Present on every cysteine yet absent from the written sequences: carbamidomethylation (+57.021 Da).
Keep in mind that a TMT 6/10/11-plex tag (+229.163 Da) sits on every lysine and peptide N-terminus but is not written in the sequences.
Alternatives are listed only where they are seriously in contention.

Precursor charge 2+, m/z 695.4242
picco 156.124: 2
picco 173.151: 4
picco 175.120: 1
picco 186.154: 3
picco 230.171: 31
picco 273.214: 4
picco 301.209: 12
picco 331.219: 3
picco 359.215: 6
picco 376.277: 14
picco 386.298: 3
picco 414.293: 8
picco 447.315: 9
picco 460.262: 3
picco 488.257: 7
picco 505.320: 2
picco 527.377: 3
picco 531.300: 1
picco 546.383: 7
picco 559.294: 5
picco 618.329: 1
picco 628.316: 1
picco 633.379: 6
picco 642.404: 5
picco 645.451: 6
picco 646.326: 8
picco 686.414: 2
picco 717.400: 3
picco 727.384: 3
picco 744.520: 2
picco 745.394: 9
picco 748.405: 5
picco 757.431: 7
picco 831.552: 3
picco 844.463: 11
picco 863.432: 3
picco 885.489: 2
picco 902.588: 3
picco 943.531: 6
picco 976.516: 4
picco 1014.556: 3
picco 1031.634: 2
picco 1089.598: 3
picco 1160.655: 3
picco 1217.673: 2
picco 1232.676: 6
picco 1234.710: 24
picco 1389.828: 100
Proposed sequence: EEASVVVAK 99%
Modified residues: only the fixed ones
Molecular formula: C56[13C]8H110N12[15N]2O19
Calculated mass: 1388.8281 Da
Error: +4.1 ppm
Matched intensity: 41%
Bonds covered: 8 of 8
Source protein: Chaperonin GroEL (groEL, Q0KDR7)
Specificity: one end was not made by the enzyme
Annotated peaks:
230.171 → cleaved tag
331.219 → a1
359.215 → b1
376.277 → y1
447.315 → y2
460.262 → a2
488.257 → b2
531.300 → a3
546.383 → y3
559.294 → b3
618.329 → a4
628.316 → b4-H2O
645.451 → y4
646.326 → b4
686.414 → parent-H2O^2
717.400 → a5
727.384 → b5-H2O
744.520 → y5
745.394 → b5
831.552 → y6
844.463 → b6
902.588 → y7
943.531 → b7
1031.634 → y8

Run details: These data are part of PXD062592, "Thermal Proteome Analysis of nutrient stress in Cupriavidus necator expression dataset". The sample was prepared from Cupriavidus necator H16. Experimental condition: strain: H16; material: cells. enzyme=trypsin. Recorded on Q Exactive. Where isotope peaks gave a fragment's charge, it was converted to its singly charged m/z.